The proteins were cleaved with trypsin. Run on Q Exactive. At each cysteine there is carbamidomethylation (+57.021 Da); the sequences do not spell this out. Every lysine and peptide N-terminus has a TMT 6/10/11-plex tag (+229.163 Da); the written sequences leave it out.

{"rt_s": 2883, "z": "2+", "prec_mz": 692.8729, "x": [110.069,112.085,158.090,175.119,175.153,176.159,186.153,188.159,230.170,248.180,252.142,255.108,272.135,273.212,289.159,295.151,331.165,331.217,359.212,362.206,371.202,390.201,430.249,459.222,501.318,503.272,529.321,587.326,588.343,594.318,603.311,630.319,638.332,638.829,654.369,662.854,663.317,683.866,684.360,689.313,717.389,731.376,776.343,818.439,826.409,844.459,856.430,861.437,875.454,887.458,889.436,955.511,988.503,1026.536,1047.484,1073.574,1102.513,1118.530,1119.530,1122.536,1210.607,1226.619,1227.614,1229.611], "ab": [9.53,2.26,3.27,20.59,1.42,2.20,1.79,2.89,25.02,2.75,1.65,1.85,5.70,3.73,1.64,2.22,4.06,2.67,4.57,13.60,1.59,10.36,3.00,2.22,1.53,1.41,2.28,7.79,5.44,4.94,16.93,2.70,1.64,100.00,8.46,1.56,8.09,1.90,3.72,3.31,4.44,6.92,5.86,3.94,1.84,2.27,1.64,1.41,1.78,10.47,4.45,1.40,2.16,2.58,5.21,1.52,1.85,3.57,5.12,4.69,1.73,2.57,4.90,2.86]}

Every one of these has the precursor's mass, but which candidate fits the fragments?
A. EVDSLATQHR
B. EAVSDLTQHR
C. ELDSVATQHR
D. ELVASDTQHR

It's B: EAVSDLTQHR. Compare the matched b and y ions: 6 for A, 12 for B, 7 for C and 6 for D.

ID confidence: secure
Peaks accounted for: immonium H 110.069 | y1-NH3 158.090 | y1 175.119 | whole tag 230.170 | y2-NH3 295.151 | a1 331.217 | b1 359.212 | b2 430.249 | a3 501.318 | b3 529.321 | y5 654.369 | precursor-H2O++ 683.866 | precursor-NH3++ 684.360 | b5 731.376 | b6 844.459 | y7 856.430 | y8 955.511 | y9 1026.536 | b8 1073.574 | b9 1210.607